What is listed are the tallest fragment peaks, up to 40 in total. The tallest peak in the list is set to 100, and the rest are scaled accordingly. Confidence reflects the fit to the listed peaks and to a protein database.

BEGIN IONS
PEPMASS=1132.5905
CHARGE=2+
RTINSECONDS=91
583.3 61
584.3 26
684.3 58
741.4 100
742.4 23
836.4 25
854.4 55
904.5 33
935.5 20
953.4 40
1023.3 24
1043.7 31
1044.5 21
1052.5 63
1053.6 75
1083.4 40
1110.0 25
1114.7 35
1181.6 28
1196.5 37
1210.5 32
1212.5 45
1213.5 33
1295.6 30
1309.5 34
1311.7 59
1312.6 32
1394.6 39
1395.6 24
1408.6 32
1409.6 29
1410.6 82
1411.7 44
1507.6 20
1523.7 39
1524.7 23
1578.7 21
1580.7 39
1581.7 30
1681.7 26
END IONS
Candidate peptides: no confident match
Measured neutral mass: 2263.166 Da

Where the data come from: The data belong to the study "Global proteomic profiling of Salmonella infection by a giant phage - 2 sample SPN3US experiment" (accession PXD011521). Digest: trypsin. The instrument in this experiment was LTQ Orbitrap Velos. Fragment masses are of low resolution, good to about 0.5 m/z.